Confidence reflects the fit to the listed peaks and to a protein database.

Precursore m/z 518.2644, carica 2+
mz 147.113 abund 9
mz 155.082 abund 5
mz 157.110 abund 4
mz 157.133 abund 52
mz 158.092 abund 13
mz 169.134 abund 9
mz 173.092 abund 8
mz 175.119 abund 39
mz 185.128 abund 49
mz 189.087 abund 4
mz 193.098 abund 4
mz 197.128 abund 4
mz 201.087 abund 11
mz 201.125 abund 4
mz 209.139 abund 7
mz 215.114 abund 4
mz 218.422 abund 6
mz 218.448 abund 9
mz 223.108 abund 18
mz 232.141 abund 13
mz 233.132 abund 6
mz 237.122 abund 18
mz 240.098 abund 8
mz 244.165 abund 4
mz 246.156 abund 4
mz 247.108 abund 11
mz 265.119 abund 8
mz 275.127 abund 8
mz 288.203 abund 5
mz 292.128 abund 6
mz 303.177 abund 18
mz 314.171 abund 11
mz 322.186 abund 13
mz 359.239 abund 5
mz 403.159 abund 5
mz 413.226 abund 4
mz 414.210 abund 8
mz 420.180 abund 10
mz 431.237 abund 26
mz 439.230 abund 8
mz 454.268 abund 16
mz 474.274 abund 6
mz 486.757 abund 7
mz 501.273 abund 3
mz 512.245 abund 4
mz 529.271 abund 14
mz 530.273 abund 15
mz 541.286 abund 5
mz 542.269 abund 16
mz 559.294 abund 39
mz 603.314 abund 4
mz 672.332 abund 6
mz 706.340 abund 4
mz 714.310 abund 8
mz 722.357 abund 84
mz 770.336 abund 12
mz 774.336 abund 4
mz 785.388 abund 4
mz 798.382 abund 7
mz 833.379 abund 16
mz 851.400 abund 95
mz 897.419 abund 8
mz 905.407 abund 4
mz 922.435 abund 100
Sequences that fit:
#1 LAETEGM[Oxidation]LR (probable, 85%)
PTMs: oxidation on M7
Molecular formula: C42H74N12O16S
Calculated mass: 1034.5066 Da
Bond coverage: 5 of 8
Species: Homo sapiens
Cleavage: one end was not made by the enzyme
Order taken from the database: T4-M7
Fragment ions: 922.435 y8 | 851.400 y7 | 722.357 y6 | 157.133 a2 | 185.128 b2 | 175.119 y1 | 833.379 y7-H2O | 158.092 y1-NH3 | 314.171 b3 | 201.087 internal-AE | 173.092 internal-AE-CO | 288.203 y2 | 905.407 y8-NH3 | 157.110 y1-H2O

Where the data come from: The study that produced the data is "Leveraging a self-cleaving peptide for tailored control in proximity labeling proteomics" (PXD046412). The sample was taken from Homo sapiens. Conditions of this sample: material: cells; extract: streptavidin pull-down of biotinylated proteins. Proteins were digested with trypsin. The experiment used Q Exactive HF as its mass spectrometer. Fragments with a clear isotope pattern were recalculated as singly charged ions.